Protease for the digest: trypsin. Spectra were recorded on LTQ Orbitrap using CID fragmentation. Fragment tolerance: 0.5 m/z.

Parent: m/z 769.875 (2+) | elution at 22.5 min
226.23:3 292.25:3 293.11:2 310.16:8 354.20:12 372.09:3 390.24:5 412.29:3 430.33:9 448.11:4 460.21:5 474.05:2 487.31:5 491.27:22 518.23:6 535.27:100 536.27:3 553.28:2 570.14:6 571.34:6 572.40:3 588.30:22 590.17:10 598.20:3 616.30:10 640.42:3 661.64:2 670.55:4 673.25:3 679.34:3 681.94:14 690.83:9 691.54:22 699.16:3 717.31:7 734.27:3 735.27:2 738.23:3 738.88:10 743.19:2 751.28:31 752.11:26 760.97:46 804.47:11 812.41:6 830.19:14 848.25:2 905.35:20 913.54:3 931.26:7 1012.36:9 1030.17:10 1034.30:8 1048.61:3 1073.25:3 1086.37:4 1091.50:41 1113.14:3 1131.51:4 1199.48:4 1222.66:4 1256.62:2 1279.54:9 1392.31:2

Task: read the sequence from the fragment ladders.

The precursor sits at m/z 769.875 with charge 2+, so the neutral mass is 1537.735 Da.

y ladder from the C-terminus, baseline water + proton = 19.018:
y? 390.24: +371.22 = a gap, left open
y? 491.27: +101.03 = T
y? 590.17: +98.90 = V
y? 691.54: +101.37 = T
y? 804.47: +112.93 = L/I
y? 905.35: +100.88 = T
y? 1034.30: +128.95 = E
y? 1091.50: +57.20 = G
y? 1222.66: +131.16 = M
y? 1279.54: +56.88 = G
Step from the last y ion to MH+: 259.20 = a gap, perhaps C(+57.02) + V, or K/Q + M

Here is the b series, read from the N-terminus and starting from a proton (1.007):
b? 448.11: +447.10 = a gap, left open
b? 848.25: +400.14 = a gap, left open
b? 1048.61: +200.36 = a gap, perhaps A + E, or L/I + S, or T + V

These steps get as far as <259.20>GMGETLTVT<371.22>, leaving the gaps open. Any L could be I.

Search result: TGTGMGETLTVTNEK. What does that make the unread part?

259.20: TGT, 259.117 by calculation
371.22: NEK, 371.180 by calculation
Peptide mass: 1537.729 Da (calculated).

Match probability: 0.99
Explained peaks:
ion	m/z
y3-H2O	372.09
y3	390.24
b5-H2O	430.33
b5	448.11
b6-H2O	487.31
y4	491.27
y5	590.17
b7-H2O	616.30
y12²⁺	640.42
y6-H2O	673.25
y13-H2O²⁺	681.94
y13²⁺	690.83
y6	691.54
b8-H2O	717.31
p-H2O²⁺	760.97
y7	804.47
b9-H2O	830.19
b9	848.25
y8	905.35
b10-H2O	931.26
y9	1034.30
b11	1048.61
y10	1091.50
b12-H2O	1131.51
y11	1222.66
y12	1279.54